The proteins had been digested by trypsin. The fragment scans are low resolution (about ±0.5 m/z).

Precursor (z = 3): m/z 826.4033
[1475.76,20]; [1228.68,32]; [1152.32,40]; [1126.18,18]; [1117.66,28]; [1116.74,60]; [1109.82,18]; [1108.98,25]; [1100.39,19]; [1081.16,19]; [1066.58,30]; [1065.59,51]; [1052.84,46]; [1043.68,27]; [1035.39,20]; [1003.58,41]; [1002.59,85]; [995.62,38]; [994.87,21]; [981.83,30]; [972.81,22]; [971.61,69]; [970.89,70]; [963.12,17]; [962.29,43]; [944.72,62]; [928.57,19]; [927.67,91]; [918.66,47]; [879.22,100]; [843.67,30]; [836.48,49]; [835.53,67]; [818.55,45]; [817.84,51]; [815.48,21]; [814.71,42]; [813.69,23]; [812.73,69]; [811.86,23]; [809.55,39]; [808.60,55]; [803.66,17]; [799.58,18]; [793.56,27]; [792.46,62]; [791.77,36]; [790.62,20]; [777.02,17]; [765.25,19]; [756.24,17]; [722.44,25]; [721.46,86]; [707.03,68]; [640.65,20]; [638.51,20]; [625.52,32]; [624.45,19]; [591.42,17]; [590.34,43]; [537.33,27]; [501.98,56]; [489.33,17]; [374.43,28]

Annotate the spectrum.
489.33 = y5+, 590.34 = y6+ +T, 792.46 = y8+ +AM, 1002.59 = y10+ +PL, 501.98 = y10++, 625.52 = y12++ +SC[Carbamidomethyl], 707.03 = y13++ +Y, 791.77 = y15++ +GL, 835.53 = y16++ +S, 927.67 = y18++ +PS, 970.89 = y19++ +S, 1108.98 = y21++ +LY, 537.33 = b4+, 624.45 = b5+ +S, 808.60 = b7+ +PS, 1065.59 = b10+ +SGL, 1228.68 = b11+ +Y, 1475.76 = b13+ +SC[Carbamidomethyl], 843.67 = b15++ +PL, 944.72 = b17++ +AM, 994.87 = b18++ +T, 1081.16 = b20++ +DG, 1116.74 = b21++ +A, 1152.32 = b22++ +A, 374.43 = y4+ or b3+, 721.46 = b6+ or y7+, 879.22 = y17++ or b16++, 1043.68 = b19-H2O++ or y20-H2O++, 1052.84 = y20++ or b19++, 591.42 = y6+ M+1, 793.56 = y8+ M+1, 1003.58 = y10+ M+1, 1066.58 = b10+ M+1

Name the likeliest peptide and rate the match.
LFLYSPSSGLYSC[Carbamidomethyl]PLAMTDGAAR
Match confidence: 0.99

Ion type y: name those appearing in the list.
y5, y6, y8, y10, y12, y13, y15, y16, y18, y19 and y21.

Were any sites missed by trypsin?
Zero missed sites.

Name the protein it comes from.
Protein aidB (CGI_10017141, K1Q7J4), residues 182 to 204 (not unique: other genes encoding it, 1).